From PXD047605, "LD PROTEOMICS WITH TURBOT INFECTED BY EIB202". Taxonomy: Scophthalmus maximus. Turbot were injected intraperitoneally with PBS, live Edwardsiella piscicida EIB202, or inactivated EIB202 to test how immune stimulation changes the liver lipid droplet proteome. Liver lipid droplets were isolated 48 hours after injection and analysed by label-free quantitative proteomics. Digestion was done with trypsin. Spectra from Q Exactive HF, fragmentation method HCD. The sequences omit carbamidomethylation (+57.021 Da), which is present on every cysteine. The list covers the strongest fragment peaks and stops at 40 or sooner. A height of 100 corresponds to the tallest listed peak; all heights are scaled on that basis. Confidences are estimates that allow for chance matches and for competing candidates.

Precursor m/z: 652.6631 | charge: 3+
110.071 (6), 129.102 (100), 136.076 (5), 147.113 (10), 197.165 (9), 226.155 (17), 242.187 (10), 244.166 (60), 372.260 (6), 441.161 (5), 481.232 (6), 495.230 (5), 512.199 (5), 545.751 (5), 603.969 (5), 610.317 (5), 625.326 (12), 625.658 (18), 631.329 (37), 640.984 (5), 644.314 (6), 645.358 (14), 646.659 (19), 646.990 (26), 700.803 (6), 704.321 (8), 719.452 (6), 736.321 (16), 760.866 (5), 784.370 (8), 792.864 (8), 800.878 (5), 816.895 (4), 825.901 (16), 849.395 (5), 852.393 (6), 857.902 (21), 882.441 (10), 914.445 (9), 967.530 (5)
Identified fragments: 147.11 (y(1) +K), 244.17 (y(2) +P), 372.26 (y(3) +K), 719.45 (y(6) +YAL), 967.53 (y(8) +TM(+15.99)), 610.32 (y(10)^2 +DH), 800.88 (y(13)^2 +AM(+15.99)Y), 857.90 (y(14)^2 +N), 914.45 (y(15)^2 +I), 242.19 (b(2) +KI), 852.39 (b(7)), 495.23 (b(8)^2 +H), 545.75 (b(9)^2 +T), 700.80 (b(11)^2 +M(+15.99)Y), 736.32 (b(12)^2 +A), 792.86 (b(13)^2 +L), 129.10 (y(1)-H2O), 226.16 (y(2)-H2O), 825.90 (y(14)-CH4SO^2), 849.40 (y(14)-NH3^2), 882.44 (y(15)-CH4SO^2), 631.33 (p-CH4SO^3), 646.66 (p-H2O^3), 646.99 (p-NH3^3), 110.07 (imm(H)), 136.08 (imm(Y))
Proposed peptide: KINAM(+15.99)YDHTM(+15.99)YALKPK
Estimated probability: 99%
Modifications: oxidation on M5 and oxidation on M10
Formula: C87H138N22O25S2
Precursor mass error: +1.5 ppm
Intensity explained: 79%
Bonds covered: 13 of 15
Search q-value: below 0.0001
Neutral mass: 1954.967 Da